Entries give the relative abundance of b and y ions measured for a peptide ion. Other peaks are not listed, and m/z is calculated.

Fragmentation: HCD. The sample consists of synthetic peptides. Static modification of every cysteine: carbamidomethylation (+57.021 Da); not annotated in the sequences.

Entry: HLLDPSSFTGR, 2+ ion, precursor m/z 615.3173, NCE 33
175.119 40 y1
251.150 509 b2
364.234 60 b3
376.190 20 y7++
479.261 170 b4
480.257 30 y4
567.289 10 y5
654.321 20 y6
751.373 999 y7
866.400 190 y8
979.484 450 y9
1092.568 160 y10

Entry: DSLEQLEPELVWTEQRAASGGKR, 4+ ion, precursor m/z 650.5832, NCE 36
175.119 200 y1
203.066 40 b2
316.150 50 b3
417.257 20 y4
445.193 60 b4
449.569 30 y12+++
465.765 160 y9++
504.289 30 y5
530.286 110 y10++
573.251 60 b5
580.810 360 y11++
595.652 90 y16+++
646.363 50 y7
673.850 999 y12++
686.336 40 b6
723.384 529 y13++
779.926 360 y14++
815.378 70 b7
844.447 130 y15++
892.974 589 y16++
957.495 80 y17++
1014.037 60 y18++

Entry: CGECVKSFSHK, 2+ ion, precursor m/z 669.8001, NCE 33
147.113 919 y1
218.059 559 b2
284.172 619 y2
347.102 999 b3
371.204 290 y3
496.753 280 y8++
507.133 460 b4
589.785 500 y10++
596.747 310 b10++
605.304 969 y5
733.399 849 y6
821.328 170 b7
832.468 490 y7
968.396 140 b8
992.498 470 y8
1055.428 230 b9
1121.541 160 y9
1178.562 130 y10
1192.487 310 b10

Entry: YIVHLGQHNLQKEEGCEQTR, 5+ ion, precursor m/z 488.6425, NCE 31
175.119 460 y1
202.616 40 y3++
276.167 869 y2
277.155 320 b2
347.153 70 y5++
354.854 40 b9+++
404.225 999 y3
406.227 50 b7++
474.756 70 b8++
513.282 90 b4
531.778 210 b9++
533.268 819 y4
543.586 170 y13+++
568.754 190 y9++
582.969 140 b15+++
588.320 100 b10++
605.280 280 y15+++
632.783 150 y10++
642.974 410 y16+++
652.349 330 b11++
688.661 549 y17+++
689.325 450 y11++
693.298 160 y5
721.684 40 y18+++
722.013 80 b18+++
746.346 240 y12++
750.320 370 y6
811.446 110 b7
814.876 60 y13++
879.362 240 y7
907.416 110 y15++
963.958 40 y16++
1008.405 220 y8
1136.500 100 y9

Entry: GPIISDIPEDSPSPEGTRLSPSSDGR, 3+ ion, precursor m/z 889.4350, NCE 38
155.081 470 b2
175.119 150 y1
232.140 999 y2
268.166 290 b3
347.167 90 y3
381.250 40 b4
434.199 30 y4
468.282 10 b5
566.789 50 y11++
583.309 40 b6
618.284 70 y6
679.837 40 y13++
705.316 50 y7
723.353 10 y14++
771.879 60 y15++
815.395 290 y16++
818.400 30 y8
872.908 20 y17++
985.956 110 y19++
1042.498 40 y20++
1143.528 20 y22++